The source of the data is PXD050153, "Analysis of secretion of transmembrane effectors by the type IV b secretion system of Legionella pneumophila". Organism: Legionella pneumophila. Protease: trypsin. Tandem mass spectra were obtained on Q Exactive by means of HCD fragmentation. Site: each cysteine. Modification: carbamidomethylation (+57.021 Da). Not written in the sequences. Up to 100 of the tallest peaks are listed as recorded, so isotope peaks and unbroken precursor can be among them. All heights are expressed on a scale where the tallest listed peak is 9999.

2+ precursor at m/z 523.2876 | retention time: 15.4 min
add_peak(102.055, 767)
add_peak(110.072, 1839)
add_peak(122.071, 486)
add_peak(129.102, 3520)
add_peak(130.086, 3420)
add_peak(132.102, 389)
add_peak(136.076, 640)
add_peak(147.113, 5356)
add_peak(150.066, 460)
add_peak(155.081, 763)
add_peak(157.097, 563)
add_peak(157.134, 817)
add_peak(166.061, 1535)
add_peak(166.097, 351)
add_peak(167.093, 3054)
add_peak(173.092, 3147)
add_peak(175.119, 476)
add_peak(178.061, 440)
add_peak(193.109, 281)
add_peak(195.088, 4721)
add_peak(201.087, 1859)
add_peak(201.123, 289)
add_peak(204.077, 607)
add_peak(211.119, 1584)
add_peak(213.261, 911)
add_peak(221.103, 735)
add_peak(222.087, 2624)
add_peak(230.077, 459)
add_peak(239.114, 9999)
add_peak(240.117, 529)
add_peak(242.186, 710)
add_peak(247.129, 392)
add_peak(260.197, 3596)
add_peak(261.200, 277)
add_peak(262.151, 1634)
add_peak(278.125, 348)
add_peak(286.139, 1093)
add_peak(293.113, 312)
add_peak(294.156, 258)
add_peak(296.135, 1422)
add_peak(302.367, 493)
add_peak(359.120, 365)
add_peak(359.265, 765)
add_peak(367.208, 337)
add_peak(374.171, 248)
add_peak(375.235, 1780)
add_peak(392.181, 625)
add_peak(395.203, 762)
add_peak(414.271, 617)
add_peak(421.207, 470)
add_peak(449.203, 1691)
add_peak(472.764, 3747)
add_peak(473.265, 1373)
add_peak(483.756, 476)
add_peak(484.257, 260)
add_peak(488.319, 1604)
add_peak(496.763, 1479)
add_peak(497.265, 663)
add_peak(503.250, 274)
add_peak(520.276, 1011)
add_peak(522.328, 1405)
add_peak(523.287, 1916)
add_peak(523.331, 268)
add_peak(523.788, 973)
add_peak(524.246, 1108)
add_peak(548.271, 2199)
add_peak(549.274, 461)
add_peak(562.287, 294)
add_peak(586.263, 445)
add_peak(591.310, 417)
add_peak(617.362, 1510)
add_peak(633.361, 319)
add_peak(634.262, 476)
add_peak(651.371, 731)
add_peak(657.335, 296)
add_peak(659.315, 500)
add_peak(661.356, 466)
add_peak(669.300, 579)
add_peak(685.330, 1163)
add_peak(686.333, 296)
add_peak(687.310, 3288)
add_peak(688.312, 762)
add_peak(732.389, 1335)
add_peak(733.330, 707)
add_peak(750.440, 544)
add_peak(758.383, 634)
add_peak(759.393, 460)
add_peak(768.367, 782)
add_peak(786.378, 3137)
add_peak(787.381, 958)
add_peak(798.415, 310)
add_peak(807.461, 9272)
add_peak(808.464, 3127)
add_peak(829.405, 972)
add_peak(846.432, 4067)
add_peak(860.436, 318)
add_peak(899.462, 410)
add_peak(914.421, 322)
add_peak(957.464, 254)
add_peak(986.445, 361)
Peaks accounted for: 102.055 (imm. E), 110.072 (imm. H), 129.102 (y1-H2O), 130.086 (y1-NH3), 136.076 (imm. Y), 147.113 (y1), 157.097 (int. GV), 167.093 (int. HG-CO), 195.088 (int. HG), 211.119 (a2), 221.103 (b2-H2O), 239.114 (b2), 240.117 (b2 isotope), 242.186 (y2-H2O), 260.197 (y2), 261.200 (y2 isotope), 278.125 (b3-H2O), 286.139 (int. GVE), 293.113 (int. EY), 294.156 (int. HGV), 296.135 (b3), 359.265 (y3), 367.208 (y6-NH3 2+), 374.171 (int. VEY-H2O), 392.181 (int. VEY), 395.203 (b4), 449.203 (int. GVEY), 472.764 (y8 2+), 473.265 (y8 2+ isotope), 523.287 (prec 2+), 523.788 (prec 2+ isotope), 633.361 (y5-H2O), 651.371 (y5), 659.315 (a6), 669.300 (b6-H2O), 687.310 (b6), 688.312 (b6 isotope), 750.440 (y6), 758.383 (a7), 759.393 (a7 isotope), 768.367 (b7-H2O), 786.378 (b7), 787.381 (b7 isotope), 807.461 (y7), 808.464 (y7 isotope), 899.462 (b8)
Possible peptides:
- THGVEYVIK (almost certain)
Modifications: none; Cleavages seen: 7 of 8; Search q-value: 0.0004; From protein: Uncharacterized protein (C3928_07205, A0A0C9MJM3); Residues: 82-90; Order not shown by the fragments: E5-Y6
Likely co-fragmented peptide: AENDEILSR (2+, m/z 523.76): 175.119 (y1), 201.087 (b2), 262.151 (y2), 375.235 (y3), 488.319 (y4), 617.362 (y5), 732.389 (y6), 846.432 (y7)